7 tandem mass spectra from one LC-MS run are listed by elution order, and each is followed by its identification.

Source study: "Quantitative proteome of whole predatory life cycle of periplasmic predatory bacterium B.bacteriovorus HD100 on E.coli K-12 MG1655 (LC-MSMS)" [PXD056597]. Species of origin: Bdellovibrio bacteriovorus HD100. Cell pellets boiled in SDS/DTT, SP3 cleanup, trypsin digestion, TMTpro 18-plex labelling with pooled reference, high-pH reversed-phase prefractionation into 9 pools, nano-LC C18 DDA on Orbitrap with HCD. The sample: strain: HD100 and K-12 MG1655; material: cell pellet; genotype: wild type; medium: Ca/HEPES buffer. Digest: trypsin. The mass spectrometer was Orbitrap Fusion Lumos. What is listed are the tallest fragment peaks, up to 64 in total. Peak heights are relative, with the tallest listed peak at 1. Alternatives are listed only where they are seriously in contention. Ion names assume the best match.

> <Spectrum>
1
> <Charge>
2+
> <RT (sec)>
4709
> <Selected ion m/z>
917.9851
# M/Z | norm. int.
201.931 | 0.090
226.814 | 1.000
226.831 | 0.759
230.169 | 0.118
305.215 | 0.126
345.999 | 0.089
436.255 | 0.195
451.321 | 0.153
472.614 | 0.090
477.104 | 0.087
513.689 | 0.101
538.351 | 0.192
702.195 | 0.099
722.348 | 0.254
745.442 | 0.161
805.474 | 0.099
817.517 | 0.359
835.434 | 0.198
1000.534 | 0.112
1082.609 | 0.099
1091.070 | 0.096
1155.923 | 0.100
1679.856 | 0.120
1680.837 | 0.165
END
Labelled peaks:
m/z 451.321: y1 +K[+304.2071]
m/z 538.351: y2 +S
m/z 1000.534: y5 +WFE
m/z 436.255: b1 +[+304.2071]-M
m/z 722.348: b4 +NGD
m/z 835.434: b5 +I
m/z 305.215: cleaved tag
Candidates, best first:
1. [+304.2071]-MNGDIWFESK[+304.2071] (prob. 0.99)
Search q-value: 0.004; From protein: histidine kinase (Bd3450, Q6MHT8); Taxon: Bdellovibrio bacteriovorus

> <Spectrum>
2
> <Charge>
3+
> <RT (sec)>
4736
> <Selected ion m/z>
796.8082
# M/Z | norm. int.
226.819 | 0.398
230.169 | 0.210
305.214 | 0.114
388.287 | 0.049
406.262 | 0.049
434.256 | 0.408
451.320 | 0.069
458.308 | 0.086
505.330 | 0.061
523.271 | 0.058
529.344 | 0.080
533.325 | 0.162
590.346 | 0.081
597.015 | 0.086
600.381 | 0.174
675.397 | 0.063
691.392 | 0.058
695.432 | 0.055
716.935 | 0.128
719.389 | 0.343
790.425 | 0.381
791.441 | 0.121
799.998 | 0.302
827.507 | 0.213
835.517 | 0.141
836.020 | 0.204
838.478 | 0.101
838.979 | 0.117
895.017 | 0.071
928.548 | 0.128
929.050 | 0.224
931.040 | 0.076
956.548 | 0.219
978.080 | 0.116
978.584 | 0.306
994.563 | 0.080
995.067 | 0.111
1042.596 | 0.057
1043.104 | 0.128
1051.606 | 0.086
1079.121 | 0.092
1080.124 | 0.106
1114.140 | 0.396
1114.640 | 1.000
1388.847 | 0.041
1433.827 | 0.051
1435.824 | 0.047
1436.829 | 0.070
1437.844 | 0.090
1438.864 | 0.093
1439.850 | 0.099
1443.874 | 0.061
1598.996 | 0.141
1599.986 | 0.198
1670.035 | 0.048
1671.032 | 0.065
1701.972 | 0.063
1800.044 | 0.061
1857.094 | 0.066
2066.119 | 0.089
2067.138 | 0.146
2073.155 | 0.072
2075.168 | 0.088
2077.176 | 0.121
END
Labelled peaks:
m/z 458.308: y4
m/z 529.344: y5 +A
m/z 600.381: y6 +A
m/z 827.507: y8 +NL
m/z 956.548: y9 +E
m/z 1388.847: y10 +K[+304.2071]
m/z 1598.996: y12 +PL
m/z 799.998: y12++
m/z 1670.035: y13 +A
m/z 835.517: y13++
m/z 928.548: y15++ +GE
m/z 978.080: y16++ +V
m/z 434.256: b1 +[+304.2071]-E
m/z 533.325: b2 +V
m/z 590.346: b3 +G
m/z 719.389: b4 +E
m/z 790.425: b5 +A
m/z 716.935: b8++ +PLK[+304.2071]
m/z 838.478: b10++ +EN
m/z 895.017: b11++ +L
m/z 994.563: b14++ +AAG
m/z 1042.596: b15-NH3++
m/z 406.262: a1
m/z 505.330: a2
m/z 691.392: a4
m/z 305.214: cleaved tag
m/z 836.020: y13++ 13C
m/z 838.979: b10++ 13C
m/z 929.050: y15++ 13C
m/z 995.067: b14++ 13C
m/z 1043.104: b15-NH3++ 13C
m/z 1599.986: y12 13C
m/z 1671.032: y13 13C
Candidates, best first:
1. [+304.2071]-EVGEAPLK[+304.2071]ENLAAGLLR (prob. 0.99)
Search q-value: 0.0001; From protein: Putative N6-adenine-specific DNA methylase (Bd0946, Q6MPB2); Taxon: Bdellovibrio bacteriovorus

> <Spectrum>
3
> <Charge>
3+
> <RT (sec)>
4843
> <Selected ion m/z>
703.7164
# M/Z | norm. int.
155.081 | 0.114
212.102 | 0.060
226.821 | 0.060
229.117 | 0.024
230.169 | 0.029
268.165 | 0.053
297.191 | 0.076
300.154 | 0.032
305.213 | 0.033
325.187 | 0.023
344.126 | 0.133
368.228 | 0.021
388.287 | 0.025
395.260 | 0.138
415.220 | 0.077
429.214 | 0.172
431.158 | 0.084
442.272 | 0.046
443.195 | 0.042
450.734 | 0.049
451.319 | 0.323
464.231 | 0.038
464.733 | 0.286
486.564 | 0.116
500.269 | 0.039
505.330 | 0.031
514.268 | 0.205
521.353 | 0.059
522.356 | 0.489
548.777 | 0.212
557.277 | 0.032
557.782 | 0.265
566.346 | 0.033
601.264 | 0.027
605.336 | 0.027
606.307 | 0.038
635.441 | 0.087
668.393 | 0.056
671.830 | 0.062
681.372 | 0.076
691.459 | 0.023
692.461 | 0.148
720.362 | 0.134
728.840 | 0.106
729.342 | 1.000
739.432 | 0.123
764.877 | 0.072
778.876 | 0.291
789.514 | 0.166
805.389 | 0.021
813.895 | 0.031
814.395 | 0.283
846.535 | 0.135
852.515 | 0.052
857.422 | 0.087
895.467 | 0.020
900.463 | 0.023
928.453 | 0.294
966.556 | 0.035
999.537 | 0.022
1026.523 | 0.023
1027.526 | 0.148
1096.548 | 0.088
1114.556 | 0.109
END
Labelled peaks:
m/z 451.319: y1 +K[+304.2071]
m/z 566.346: y2 +D
m/z 681.372: y3 +D
m/z 895.467: y5 +DV
m/z 505.330: b2 +[+304.2071]-VT
m/z 668.393: b3 +Y
m/z 739.432: b4 +A
m/z 852.515: b5 +L
m/z 966.556: b6 +N
m/z 305.213: cleaved tag
Candidates, best first:
1. [+304.2071]-VTYALNFTDVDDK[+304.2071] (prob. 0.90)
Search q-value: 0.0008; From protein: Cysteine--tRNA ligase (cysS, Q6MKR7); Taxon: Bdellovibrio bacteriovorus
Likely interfering peptide: [+304.2071]-HYDHAVSPMDVALDIGPGLAK[+304.2071], charge 4, m/z 704.38; its peaks: y2 522.356, b2 605.336, y3 635.441, y4 692.461, b3 720.362, y5 789.514, y6 846.535, b4 857.422, b5 928.453, b6 1027.526, b7 1114.556

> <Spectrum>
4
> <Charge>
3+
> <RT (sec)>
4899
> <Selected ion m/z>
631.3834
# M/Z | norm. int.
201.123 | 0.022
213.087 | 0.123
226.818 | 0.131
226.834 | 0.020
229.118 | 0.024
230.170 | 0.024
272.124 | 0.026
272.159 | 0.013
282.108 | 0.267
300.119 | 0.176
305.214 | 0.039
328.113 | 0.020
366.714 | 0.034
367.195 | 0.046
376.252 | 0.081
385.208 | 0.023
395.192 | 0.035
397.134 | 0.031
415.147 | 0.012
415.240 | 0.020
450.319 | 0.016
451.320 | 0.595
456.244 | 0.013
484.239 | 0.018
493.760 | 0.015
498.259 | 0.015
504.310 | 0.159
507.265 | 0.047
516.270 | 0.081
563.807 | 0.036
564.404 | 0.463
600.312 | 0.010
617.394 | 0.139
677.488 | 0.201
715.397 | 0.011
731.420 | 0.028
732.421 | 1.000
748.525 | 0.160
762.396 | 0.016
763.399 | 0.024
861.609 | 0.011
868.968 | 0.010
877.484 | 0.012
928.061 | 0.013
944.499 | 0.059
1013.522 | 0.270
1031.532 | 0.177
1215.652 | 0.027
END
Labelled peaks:
m/z 451.320: y1 +K[+304.2071]
m/z 564.404: y2 +L
m/z 677.488: y3 +L
m/z 748.525: y4 +A
m/z 861.609: y5 +I
m/z 376.252: b1 +[+304.2071]-A
m/z 504.310: b2 +Q
m/z 617.394: b3 +L
m/z 732.421: b4 +D
m/z 944.499: b6 +PD
m/z 1031.532: b7 +S
m/z 1215.652: b9 +IA
m/z 715.397: b4-NH3
m/z 1013.522: b7-H2O
m/z 201.123: int. SI
m/z 213.087: int. DP
m/z 229.118: int. LD
m/z 272.159: int. SIA
m/z 282.108: int. PDS-H2O
m/z 300.119: int. PDS
m/z 328.113: int. DPD
m/z 415.147: int. DPDS
m/z 484.239: int. PDSIA
m/z 305.214: cleaved tag
Candidates, best first:
1. [+304.2071]-AQLDPDSIALLK[+304.2071] (prob. 0.99)
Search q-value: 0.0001; From protein: Uncharacterized protein (Bd2383, Q6MKK5); Taxon: Bdellovibrio bacteriovorus

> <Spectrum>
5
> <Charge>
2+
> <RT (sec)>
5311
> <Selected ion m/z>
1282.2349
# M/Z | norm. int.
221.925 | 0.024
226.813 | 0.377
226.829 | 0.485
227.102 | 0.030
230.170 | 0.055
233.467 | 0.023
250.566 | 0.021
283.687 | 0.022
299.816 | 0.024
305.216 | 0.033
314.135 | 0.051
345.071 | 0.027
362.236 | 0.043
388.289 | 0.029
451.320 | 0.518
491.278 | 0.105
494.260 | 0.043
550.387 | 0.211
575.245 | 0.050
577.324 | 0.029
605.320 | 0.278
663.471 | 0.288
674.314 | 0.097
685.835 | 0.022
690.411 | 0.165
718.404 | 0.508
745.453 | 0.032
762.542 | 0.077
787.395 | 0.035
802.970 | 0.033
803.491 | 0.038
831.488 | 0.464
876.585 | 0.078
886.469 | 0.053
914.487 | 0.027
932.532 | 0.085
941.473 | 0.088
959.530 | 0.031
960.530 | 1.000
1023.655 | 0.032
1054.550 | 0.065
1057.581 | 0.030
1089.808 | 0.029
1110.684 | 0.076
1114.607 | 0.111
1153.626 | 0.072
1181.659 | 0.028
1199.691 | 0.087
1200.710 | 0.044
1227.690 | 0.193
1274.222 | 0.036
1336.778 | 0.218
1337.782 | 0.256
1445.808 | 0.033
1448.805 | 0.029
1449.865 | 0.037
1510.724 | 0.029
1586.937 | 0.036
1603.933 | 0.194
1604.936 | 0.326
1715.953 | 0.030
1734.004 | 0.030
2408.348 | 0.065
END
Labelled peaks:
m/z 451.320: y1 +K[+304.2071]
m/z 550.387: y2 +V
m/z 663.471: y3 +L
m/z 762.542: y4 +V
m/z 876.585: y5 +N
m/z 1023.655: y6 +F
m/z 1110.684: y7 +S
m/z 1336.778: y9 +PE
m/z 1449.865: y10 +L
m/z 1603.933: y12 +PG
m/z 362.236: b1 +[+304.2071]-G
m/z 491.278: b2 +E
m/z 605.320: b3 +N
m/z 718.404: b4 +I
m/z 831.488: b5 +L
m/z 960.530: b6 +E
m/z 1057.581: b7 +P
m/z 1114.607: b8 +G
m/z 1227.690: b9 +L
m/z 1715.953: y13-NH3
m/z 577.324: a3
m/z 690.411: a4
m/z 803.491: a5
m/z 932.532: a6
m/z 1199.691: a9
m/z 227.102: int. EP
m/z 314.135: int. PES
m/z 494.260: int. PGLPE
m/z 575.245: int. PESFN
m/z 674.314: int. PESFNV
m/z 305.216: cleaved tag
m/z 1337.782: y9 13C
m/z 1604.936: y12 13C
Candidates, best first:
1. [+304.2071]-GENILEPGLPESFNVLVK[+304.2071] (prob. 0.99)
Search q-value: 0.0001; From protein: DNA-directed RNA polymerase subunit beta (rpoB, Q6MJ09); Taxon: Bdellovibrio bacteriovorus

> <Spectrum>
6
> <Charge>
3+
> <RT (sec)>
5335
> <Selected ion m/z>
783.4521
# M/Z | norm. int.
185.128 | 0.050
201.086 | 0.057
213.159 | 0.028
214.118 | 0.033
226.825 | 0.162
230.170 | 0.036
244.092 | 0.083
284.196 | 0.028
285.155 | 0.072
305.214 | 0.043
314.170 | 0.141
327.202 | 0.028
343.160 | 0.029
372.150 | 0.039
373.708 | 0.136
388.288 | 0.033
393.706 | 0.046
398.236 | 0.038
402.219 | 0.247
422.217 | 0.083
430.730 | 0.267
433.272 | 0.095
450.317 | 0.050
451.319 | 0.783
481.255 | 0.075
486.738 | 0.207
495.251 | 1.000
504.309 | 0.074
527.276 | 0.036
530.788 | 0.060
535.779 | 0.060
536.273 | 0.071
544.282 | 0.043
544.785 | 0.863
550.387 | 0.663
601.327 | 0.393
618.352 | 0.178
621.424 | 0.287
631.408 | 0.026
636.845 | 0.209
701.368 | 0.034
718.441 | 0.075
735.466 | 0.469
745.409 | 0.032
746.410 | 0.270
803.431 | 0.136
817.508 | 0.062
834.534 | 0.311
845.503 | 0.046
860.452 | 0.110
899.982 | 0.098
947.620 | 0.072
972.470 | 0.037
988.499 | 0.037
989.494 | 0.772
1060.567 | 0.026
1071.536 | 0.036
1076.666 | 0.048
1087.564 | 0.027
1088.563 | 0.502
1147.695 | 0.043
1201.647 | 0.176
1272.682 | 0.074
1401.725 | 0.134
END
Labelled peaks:
m/z 451.319: y1 +K[+304.2071]
m/z 550.387: y2 +V
m/z 621.424: y3 +A
m/z 735.466: y4 +N
m/z 834.534: y5 +V
m/z 947.620: y6 +I
m/z 1076.666: y7 +E
m/z 1147.695: y8 +A
m/z 433.272: b1 +[+304.2071]-Q
m/z 504.309: b2 +A
m/z 618.352: b3 +N
m/z 746.410: b4 +Q
m/z 803.431: b5 +G
m/z 860.452: b6 +G
m/z 989.494: b7 +E
m/z 1088.563: b8 +V
m/z 1201.647: b9 +L
m/z 1272.682: b10 +A
m/z 1401.725: b11 +E
m/z 718.441: y4-NH3
m/z 817.508: y5-NH3
m/z 601.327: b3-NH3
m/z 972.470: b7-NH3
m/z 1071.536: b8-NH3
m/z 1060.567: a8
m/z 185.128: int. LA
m/z 201.086: int. AE
m/z 213.159: int. VL
m/z 214.118: int. VN
m/z 244.092: int. GGE
m/z 284.196: int. VLA
m/z 285.155: int. VNA
m/z 314.170: int. LAE
m/z 327.202: int. IVN
m/z 343.160: int. GGEV
m/z 372.150: int. QGGE
m/z 398.236: int. IVNA
m/z 305.214: cleaved tag
Candidates, best first:
1. [+304.2071]-QANQGGEVLAEIVNAVK[+304.2071] (prob. 0.99)
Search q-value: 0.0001; From protein: Mcp protein (mcp, Q6MPC5); Taxon: Bdellovibrio bacteriovorus

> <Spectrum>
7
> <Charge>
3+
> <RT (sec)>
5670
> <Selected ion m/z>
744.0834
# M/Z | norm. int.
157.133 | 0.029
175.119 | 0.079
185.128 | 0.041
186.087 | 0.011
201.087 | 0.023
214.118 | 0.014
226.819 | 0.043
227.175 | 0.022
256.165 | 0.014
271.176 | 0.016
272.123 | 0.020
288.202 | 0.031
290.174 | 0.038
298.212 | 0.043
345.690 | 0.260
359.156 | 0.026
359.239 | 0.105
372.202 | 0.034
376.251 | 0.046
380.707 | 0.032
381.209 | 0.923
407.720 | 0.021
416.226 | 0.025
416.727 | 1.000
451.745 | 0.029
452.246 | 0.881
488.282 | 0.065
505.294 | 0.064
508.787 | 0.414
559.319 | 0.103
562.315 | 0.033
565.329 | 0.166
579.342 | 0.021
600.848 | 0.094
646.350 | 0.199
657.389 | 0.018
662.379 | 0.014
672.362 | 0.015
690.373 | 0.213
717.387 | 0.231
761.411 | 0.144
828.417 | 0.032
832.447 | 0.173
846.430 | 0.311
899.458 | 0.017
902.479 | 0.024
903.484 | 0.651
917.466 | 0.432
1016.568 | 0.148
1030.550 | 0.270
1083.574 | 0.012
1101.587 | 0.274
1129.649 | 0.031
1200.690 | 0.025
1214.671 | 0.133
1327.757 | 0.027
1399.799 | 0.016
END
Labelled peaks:
m/z 175.119: y1 +R
m/z 288.202: y2 +L
m/z 359.239: y3 +A
m/z 488.282: y4 +E
m/z 559.319: y5 +A
m/z 646.350: y6 +S
m/z 717.387: y7 +A
m/z 846.430: y8 +E
m/z 917.466: y9 +A
m/z 1030.550: y10 +I
m/z 1101.587: y11 +A
m/z 1214.671: y12 +L
m/z 1327.757: y13 +I
m/z 376.251: b1 +[+304.2071]-A
m/z 505.294: b2 +E
m/z 562.315: b3 +G
m/z 690.373: b4 +Q
m/z 761.411: b5 +A
m/z 832.447: b6 +A
m/z 903.484: b7 +A
m/z 1016.568: b8 +I
m/z 1129.649: b9 +L
m/z 1200.690: b10 +A
m/z 271.176: y2-NH3
m/z 828.417: y8-H2O
m/z 899.458: y9-H2O
m/z 1083.574: y11-H2O
m/z 672.362: b4-H2O
m/z 662.379: a4
m/z 157.133: int. AI-CO
m/z 185.128: int. AI
m/z 186.087: int. GQ
m/z 201.087: int. AE
m/z 214.118: int. AAA
m/z 227.175: int. IL
m/z 256.165: int. AAI
m/z 272.123: int. AEA
m/z 298.212: int. AIL
m/z 359.156: int. AEAS
Candidates, best first:
1. [+304.2071]-AEGQAAAILAIAEASAEALR (prob. 0.99)
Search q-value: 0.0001; From protein: Putative membrane protein with protease subunit (Bd2675, Q6MJU3); Taxon: Bdellovibrio bacteriovorus